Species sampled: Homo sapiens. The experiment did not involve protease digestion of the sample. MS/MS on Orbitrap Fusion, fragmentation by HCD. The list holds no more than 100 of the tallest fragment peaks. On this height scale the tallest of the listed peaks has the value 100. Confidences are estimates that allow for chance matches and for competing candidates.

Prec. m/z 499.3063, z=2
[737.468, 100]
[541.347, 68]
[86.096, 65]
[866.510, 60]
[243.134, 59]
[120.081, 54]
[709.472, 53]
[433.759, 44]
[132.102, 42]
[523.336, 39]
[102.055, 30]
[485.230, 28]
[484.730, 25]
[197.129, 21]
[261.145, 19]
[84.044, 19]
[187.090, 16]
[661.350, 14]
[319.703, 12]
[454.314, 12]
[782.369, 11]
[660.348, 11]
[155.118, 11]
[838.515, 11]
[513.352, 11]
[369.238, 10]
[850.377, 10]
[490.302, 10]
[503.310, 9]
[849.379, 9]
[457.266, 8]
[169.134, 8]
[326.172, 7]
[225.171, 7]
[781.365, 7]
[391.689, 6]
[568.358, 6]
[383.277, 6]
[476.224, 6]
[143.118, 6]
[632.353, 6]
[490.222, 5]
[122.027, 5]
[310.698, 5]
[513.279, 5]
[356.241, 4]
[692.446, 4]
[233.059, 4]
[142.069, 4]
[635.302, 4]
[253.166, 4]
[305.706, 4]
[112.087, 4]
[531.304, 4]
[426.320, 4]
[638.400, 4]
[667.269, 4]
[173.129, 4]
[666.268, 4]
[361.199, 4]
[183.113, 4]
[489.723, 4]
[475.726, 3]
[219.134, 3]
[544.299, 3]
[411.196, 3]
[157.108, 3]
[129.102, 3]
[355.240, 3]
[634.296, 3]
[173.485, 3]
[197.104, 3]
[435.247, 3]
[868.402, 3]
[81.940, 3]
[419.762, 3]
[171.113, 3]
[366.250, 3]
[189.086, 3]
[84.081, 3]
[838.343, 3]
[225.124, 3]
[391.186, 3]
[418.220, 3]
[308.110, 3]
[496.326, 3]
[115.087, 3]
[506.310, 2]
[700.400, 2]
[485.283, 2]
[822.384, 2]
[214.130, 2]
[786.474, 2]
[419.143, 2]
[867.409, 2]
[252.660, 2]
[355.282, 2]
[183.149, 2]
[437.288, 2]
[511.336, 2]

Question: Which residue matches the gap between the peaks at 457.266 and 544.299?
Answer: Gap: 87.033 | Match: serine (S) | Residue mass: 87.032

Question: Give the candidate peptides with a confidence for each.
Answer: RILASPVEL [firm, 99%]

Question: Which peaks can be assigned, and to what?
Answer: b7 (737.468), b5 (541.347), L/I immonium (86.096), b8 (866.510), y2-H2O (243.134), a7 (709.472), b8^2 (433.759), y1 (132.102), b5-H2O (523.336), E immonium (102.055), int. PV (197.129), y2 (261.145), E-H2O immonium (84.044), b6^2 (319.703), b4 (454.314), a8 (838.515), a5 (513.352), b7^2 (369.238), precursor-H2O^2 (490.302), y4 (457.266), int. PV-CO (169.134), int. PVE (326.172), b3 (383.277), b6-H2O^2 (310.698), b2-NH3 (253.166), R-NH3 immonium (112.087), a4 (426.320), b6 (638.400), y5 (544.299), b3-NH3 (366.250), a3 (355.282), b4-NH3 (437.288)

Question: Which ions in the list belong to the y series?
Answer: y1, y2, y4 and y5.

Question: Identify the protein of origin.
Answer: UDP-glucose:glycoprotein glucosyltransferase 1 (UGGT1, Q9NYU2), residues 333 to 341.

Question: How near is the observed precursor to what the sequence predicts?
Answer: The m/z calculates to 499.3057, so the error is +1.3 ppm.

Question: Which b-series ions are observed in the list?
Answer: b3, b4, b5, b6, b7 and b8.